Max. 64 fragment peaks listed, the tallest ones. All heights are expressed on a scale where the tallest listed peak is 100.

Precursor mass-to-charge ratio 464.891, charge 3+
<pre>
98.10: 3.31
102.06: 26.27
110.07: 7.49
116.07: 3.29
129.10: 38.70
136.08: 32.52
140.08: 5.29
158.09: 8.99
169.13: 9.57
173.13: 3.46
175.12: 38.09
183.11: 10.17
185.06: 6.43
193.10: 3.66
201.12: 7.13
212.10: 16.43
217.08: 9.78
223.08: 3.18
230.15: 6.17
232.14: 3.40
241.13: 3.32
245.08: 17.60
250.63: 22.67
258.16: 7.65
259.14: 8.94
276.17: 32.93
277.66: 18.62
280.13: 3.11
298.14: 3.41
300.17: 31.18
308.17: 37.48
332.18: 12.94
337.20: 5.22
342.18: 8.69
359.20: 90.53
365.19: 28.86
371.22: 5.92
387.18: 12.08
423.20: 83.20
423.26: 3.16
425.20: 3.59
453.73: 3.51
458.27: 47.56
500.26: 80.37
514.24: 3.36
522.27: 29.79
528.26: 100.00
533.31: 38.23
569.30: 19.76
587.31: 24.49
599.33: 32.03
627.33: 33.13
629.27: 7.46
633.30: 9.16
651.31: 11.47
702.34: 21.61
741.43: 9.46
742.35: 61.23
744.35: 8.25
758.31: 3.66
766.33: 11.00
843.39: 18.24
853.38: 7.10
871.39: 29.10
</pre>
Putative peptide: (+57.02)-IHGYVDEVM(+15.99)TR, 0.50 / IH(+57.02)GYVDEVM(+15.99)TR, 0.25 / none of these, 0.25
The site of the modification is ambiguous.
Observed mass: 1391.651 Da
What each peak is (best match): immonium E 102.06, immonium H 110.07, immonium Y 136.08, y1-NH3 158.09, y1 175.12, y3²⁺ 212.10, DE-CO internal 217.08, DE internal 245.08, y2-H2O 258.16, y2-NH3 259.14, y2 276.17, b2 308.17, a3 337.20, y3-CH4SO 359.20, b3 365.19, y3 423.20, y4-CH4SO 458.27, a4 500.26, y4 522.27, b4 528.26, y5-CH4SO 587.31, a5 599.33, b5 627.33, y5-H2O 633.30, y5 651.31, y6-CH4SO 702.34, b6 742.35, y6 766.33, a7 843.39, b7-H2O 853.38, b7 871.39

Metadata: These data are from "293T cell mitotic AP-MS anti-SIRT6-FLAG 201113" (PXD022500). The sample was taken from Homo sapiens. Sample conditions: strain: HEK293T; material: cells; treatment: paclitaxel (mitotic arrest); time: mitosis; medium: DMEM with 10% fetal bovine serum; extract: anti-FLAG immunoprecipitation, in-gel digest. Protein cleavage by trypsin. These are HCD spectra acquired on Q Exactive HF.